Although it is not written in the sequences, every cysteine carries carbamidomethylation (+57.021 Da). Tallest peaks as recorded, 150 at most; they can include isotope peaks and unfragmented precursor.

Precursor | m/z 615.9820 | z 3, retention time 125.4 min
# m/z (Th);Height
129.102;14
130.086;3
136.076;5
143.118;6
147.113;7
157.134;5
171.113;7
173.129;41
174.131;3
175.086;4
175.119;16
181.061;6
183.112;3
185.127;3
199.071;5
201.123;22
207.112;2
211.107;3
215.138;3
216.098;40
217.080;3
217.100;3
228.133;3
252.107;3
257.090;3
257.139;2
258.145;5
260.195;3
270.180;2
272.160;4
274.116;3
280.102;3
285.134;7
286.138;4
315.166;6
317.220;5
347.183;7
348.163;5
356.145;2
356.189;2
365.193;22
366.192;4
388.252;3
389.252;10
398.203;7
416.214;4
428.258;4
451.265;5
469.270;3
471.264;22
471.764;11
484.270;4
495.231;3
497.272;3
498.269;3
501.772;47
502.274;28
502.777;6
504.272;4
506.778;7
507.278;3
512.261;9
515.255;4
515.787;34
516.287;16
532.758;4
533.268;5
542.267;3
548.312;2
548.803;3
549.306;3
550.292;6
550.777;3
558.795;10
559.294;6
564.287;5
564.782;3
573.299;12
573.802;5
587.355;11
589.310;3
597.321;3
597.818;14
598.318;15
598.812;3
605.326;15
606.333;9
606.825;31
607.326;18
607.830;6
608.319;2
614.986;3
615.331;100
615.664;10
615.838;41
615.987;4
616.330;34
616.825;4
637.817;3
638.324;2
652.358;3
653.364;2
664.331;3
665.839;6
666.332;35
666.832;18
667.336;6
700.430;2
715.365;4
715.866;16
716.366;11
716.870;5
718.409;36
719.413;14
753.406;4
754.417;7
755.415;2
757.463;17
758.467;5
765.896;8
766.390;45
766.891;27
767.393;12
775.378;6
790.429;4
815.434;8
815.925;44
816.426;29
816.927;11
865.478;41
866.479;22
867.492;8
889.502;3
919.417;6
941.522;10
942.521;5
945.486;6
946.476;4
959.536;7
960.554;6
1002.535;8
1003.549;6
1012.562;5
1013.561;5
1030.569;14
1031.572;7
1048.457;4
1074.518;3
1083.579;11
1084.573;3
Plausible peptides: {"SQVTVGEN[+0.9840]EGIESALRR": "99%"}
Mods: deamidation on N8; Chemical formula: C75H128N24O30; Theoretical neutral mass: 1844.9228 Da; Explained intensity: 31%; Bonds covered: 9 of 16; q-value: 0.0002; Order not shown by the fragments: S1-Q2, G10-R16
Fragment matches: y1 175.119, b2-NH3 199.071, b2 216.098, b2 M+1 217.100, internal-TVG 258.145, internal-SAL 272.160, internal-VGE 286.138, b3 315.166, b4-H2O 398.203, b4 416.214, y8(2+) 451.265, b5-H2O 497.272, y9-H2O(2+) 506.778, y9-H2O(2+) M+1 507.278, y9(2+) 515.787, y9(2+) M+1 516.287, y10(2+) 573.299, y10(2+) M+1 573.802, prec(3+) 615.987, y11(2+) 637.817, y11(2+) M+1 638.324, y12(2+) 666.332, y12(2+) M+1 666.832, y12(2+) M+2 667.336, y13(2+) 715.866, y13(2+) M+1 716.366, y13(2+) M+2 716.870, y14(2+) 766.390, y14(2+) M+1 766.891, y14(2+) M+2 767.393, y15(2+) 815.925, y15(2+) M+1 816.426, y15(2+) M+2 816.927, y9-H2O 1012.562, y9-H2O M+1 1013.561, y9 1030.569, y9 M+1 1031.572

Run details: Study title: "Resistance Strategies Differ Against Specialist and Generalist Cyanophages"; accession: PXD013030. The sample: organism: Synechococcus; treatment: cyanophage infection. Proteins were subjected to digestion with trypsin. Recorded with HCD fragmentation (instrument: Q Exactive).